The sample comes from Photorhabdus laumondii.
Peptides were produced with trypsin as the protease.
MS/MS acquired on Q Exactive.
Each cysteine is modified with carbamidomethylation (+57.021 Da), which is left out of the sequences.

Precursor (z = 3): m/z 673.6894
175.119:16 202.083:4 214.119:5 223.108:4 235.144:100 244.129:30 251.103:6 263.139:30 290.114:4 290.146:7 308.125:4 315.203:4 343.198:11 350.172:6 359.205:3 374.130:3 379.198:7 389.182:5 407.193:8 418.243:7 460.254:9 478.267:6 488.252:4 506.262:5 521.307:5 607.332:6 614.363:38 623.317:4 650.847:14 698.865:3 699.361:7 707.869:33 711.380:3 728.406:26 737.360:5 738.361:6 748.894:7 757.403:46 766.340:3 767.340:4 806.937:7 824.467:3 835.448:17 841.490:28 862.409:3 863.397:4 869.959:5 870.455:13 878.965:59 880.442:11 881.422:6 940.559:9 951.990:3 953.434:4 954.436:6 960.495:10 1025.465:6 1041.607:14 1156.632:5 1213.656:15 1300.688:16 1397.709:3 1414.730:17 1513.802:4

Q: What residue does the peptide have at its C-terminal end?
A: Residue: arginine (R).

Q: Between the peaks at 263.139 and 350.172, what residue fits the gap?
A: The gap equals 87.033 and corresponds to serine (S), which has a residue mass of 87.032.

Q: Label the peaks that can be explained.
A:
y(1): 175.119
internal NS: 202.083
internal VN: 214.119
internal YS-CO: 223.108
a(2): 235.144
internal KD: 244.129
internal YS: 251.103
b(2): 263.139
internal YSG-H2O: 290.114
y(2): 290.146
internal YSG: 308.125
internal VKD: 343.198
b(3): 350.172
internal NSGD: 374.130
a(4): 379.198
b(4)-H2O: 389.182
b(4): 407.193
y(3): 418.243
a(5): 478.267
b(5)-H2O: 488.252
b(5): 506.262
y(9)^2: 521.307
y(11)^2: 607.332
y(5): 614.363
y(12)^2: 650.847
y(13)-H2O^2: 698.865
y(13)-NH3^2: 699.361
y(13)^2: 707.869
y(6)-NH3: 711.380
y(6): 728.406
y(14)-NH3^2: 748.894
y(14)^2: 757.403
y(15)^2: 806.937
y(7)-NH3: 824.467
y(16)^2: 835.448
y(7): 841.490
y(17)-H2O^2: 869.959
y(17)-NH3^2: 870.455
y(17)^2: 878.965
y(8): 940.559
y(18)-NH3^2: 951.990
y(18)^2: 960.495
y(9): 1041.607
y(10): 1156.632
y(11): 1213.656
y(12): 1300.688
y(13)-NH3: 1397.709
y(13): 1414.730
y(14): 1513.802

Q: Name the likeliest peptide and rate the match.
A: VYSGVVNSGDTVLNPVKDR
Reliability: very strong
Probable second peptide in the scan: QEEHIELIASENYTSPR, charge 3, m/z 672.66; its peaks: y(3) 359.205, y(4) 460.254, y(5) 623.317, y(6) 737.360, b(6) 766.340, y(8) 953.434